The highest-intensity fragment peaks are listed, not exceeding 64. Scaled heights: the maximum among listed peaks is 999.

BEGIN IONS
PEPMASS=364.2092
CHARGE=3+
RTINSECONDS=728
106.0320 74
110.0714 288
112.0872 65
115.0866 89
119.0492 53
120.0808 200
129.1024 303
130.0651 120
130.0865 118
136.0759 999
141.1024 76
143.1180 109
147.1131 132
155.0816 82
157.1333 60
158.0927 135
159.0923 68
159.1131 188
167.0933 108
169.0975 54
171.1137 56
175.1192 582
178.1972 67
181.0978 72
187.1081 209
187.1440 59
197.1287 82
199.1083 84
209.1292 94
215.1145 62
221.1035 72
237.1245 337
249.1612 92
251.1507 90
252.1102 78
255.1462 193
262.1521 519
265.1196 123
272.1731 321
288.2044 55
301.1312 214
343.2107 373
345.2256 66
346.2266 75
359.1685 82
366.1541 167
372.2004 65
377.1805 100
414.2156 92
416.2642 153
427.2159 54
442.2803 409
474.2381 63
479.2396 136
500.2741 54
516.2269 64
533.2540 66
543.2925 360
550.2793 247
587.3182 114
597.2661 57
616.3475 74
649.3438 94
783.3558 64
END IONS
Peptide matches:
* NGH[Carbamidomethyl]LAVVAPR [40%]
* [Carbamidomethyl]-NGHLAVVAPR [35%]
Precursor neutral mass: 1089.606 Da
Assignments (best match): 110.0714 is imm. H | 112.0872 is imm. R-NH3 | 158.0927 is y1-NH3 | 175.1192 is y1 | 255.1462 is y2-NH3 | 272.1731 is y2 | 343.2107 is y3 | 366.1541 is b3 | 442.2803 is y4 | 479.2396 is b4 | 533.2540 is b5-NH3 | 550.2793 is b5 | 649.3438 is b6

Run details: The sample analysed here came from Homo sapiens. Conditions of this sample: strain: HEK-293T; material: cells; genotype: Flag empty vector; treatment: anti-Flag immunoprecipitation; time: 48 h after transfection; extract: Flag M2-agarose pull-down, SDS-PAGE. The proteins underwent trypsin digestion. Run on Orbitrap Fusion Lumos, fragmented with HCD.